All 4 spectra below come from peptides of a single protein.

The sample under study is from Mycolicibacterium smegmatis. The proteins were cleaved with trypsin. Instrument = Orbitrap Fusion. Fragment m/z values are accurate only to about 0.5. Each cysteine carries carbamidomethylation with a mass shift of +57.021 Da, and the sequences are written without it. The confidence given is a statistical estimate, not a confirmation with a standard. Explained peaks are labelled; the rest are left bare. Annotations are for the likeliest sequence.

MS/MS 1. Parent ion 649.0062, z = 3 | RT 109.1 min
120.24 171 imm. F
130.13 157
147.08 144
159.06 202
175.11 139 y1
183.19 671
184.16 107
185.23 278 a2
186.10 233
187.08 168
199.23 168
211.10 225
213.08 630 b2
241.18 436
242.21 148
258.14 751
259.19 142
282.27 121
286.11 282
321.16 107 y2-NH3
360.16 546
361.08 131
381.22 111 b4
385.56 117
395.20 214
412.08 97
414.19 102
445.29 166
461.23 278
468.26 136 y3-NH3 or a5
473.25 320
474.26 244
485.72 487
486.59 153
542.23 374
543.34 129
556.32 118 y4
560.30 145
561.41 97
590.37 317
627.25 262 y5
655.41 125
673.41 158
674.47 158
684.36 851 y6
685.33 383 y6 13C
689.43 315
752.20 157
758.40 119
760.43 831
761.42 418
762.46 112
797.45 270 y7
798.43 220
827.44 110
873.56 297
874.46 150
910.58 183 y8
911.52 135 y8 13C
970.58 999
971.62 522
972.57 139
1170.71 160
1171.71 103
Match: VIAPDFNFMLIGAAFYR
Conf.: 0.99

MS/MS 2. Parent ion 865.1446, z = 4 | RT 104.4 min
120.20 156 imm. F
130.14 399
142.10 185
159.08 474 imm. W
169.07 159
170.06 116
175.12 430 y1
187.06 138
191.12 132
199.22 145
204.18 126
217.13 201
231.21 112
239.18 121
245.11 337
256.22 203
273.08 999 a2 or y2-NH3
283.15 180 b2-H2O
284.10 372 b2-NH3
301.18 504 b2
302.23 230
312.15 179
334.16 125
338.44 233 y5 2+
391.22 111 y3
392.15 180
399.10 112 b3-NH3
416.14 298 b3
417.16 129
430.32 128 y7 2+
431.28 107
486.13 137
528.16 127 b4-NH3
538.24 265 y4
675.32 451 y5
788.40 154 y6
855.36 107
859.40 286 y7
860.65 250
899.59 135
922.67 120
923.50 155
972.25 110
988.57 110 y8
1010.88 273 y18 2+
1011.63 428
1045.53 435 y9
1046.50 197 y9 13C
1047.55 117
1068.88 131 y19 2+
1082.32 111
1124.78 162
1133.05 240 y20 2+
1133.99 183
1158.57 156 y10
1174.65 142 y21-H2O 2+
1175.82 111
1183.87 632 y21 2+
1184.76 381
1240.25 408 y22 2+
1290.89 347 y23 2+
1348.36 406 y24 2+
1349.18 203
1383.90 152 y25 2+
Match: NWDEFADTLTEDVRGDYGQSLGEALHFTDR
Conf.: 0.98

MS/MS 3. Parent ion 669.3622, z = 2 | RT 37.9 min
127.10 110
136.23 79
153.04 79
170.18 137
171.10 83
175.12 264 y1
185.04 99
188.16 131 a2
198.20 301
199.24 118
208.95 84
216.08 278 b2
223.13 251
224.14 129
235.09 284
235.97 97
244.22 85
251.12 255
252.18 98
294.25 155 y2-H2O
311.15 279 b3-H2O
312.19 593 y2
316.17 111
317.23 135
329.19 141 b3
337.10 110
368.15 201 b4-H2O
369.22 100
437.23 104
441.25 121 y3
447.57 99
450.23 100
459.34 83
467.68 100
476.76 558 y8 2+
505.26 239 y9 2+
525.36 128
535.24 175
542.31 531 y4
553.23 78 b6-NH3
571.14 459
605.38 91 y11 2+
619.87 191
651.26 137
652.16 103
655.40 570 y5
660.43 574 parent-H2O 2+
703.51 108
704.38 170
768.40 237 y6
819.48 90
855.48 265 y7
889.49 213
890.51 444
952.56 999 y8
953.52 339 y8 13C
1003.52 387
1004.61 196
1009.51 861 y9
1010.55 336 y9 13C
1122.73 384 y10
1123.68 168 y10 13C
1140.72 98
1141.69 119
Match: QSLGPSIITEHR
Conf.: 0.99

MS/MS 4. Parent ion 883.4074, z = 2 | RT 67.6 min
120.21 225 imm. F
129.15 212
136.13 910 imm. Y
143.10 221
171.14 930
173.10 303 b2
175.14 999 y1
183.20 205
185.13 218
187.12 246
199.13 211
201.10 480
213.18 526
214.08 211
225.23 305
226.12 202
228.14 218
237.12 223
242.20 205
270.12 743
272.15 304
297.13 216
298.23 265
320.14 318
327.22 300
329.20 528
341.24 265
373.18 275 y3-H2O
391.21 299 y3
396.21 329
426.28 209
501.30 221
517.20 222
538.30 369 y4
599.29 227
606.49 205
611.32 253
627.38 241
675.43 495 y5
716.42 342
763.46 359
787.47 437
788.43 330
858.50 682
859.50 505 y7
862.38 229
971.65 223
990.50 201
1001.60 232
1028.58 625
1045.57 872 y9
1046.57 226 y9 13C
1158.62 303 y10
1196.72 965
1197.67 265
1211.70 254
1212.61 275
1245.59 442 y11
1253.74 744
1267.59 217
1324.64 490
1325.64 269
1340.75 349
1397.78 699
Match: GDYGQSLGEALHFTDR
Conf.: 0.99

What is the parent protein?
SnoaL-like domain-containing protein (MSMEG_0636, A0QQ58).

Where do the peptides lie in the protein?
NWDEFADTLTEDVRGDYGQSLGEALHFTDR (31-60), GDYGQSLGEALHFTDR (45-60), QSLGPSIITEHR (69-80), VIAPDFNFMLIGAAFYR (103-119).

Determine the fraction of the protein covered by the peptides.
Sequence coverage is 37% (59 of 161 residues).